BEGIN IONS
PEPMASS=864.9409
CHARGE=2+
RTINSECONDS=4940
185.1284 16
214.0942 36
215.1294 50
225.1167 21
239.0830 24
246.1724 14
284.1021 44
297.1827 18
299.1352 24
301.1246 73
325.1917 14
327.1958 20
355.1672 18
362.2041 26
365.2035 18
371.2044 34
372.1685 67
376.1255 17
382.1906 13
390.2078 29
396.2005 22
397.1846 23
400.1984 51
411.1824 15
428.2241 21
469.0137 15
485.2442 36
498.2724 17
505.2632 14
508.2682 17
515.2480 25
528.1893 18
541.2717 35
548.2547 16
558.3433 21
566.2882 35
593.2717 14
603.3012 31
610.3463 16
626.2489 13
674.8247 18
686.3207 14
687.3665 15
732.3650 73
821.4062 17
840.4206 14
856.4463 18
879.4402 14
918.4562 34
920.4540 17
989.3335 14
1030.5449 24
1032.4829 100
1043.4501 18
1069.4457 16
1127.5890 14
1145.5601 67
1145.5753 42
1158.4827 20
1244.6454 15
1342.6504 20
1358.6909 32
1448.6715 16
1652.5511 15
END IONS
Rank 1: AIWNVINWENVSQR
Confidence: 99%
Elemental formula: C78H117N23O22; Monoisotopic mass: 1727.8744 Da; Share of listed intensity explained: 29%; Taxon: Rattus norvegicus; Measured neutral mass: 1727.867 Da
Fragment assignments: [(185.1284, "b2"), (371.2044, "b3"), (390.2078, "y3"), (400.1984, "int(WNV)"), (485.2442, "b4"), (732.3650, "y6"), (856.4463, "parent-NH3²⁺"), (918.4562, "y7"), (1032.4829, "y8"), (1145.5753, "y9"), (1244.6454, "y10"), (1358.6909, "y11")]

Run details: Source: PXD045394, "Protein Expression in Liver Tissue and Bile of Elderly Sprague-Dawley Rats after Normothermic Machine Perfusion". Source species: Rattus norvegicus. Conditions of this sample: strain: Sprague-Dawley; material: liver tissue. Proteins were proteolysed with trypsin. Instrument = impact II.